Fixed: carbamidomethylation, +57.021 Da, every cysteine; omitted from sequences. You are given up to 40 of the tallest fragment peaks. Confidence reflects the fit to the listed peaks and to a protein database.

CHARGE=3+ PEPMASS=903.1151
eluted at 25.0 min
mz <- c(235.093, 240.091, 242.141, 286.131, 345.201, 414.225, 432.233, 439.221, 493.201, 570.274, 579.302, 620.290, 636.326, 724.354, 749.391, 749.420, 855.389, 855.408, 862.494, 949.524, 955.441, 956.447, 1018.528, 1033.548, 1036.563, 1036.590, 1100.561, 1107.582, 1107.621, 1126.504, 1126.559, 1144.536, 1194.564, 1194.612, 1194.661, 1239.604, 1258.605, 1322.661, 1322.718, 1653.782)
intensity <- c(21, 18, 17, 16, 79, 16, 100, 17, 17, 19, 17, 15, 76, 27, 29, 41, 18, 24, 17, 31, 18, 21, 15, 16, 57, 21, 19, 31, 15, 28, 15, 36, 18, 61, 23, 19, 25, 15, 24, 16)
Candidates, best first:
- SPTPPPFMTSTLQQSASSLLGFSPTK (0.90)
Modified residues: none | Chemical formula: C121H191N29O39S | Theoretical neutral mass: 2706.3575 Da | Error: -12.5 ppm | Backbone bonds with an ion: 11 of 25 | From protein: DNA topoisomerase 1 (topA, P55991) | Taxon: Helicobacter pylori | Order not fixed by the main ion series: S1-F7, S10-T11, L12-Q13, Q14-S15, G21-K26
Fragment annotation: 636.326 y6, 749.420 y7, 862.494 y8, 949.524 y9, 1036.563 y10, 1107.621 y11, 1322.718 y13, 724.354 b7, 855.408 b8, 956.447 b9, 1144.536 b11, 1126.504 b11-H2O, 1239.604 b12-H2O, 1653.782 b16-H2O, 570.274 internal-PPPFM

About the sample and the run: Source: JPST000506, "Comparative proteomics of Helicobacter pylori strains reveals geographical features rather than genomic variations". Cleavage enzyme: trypsin.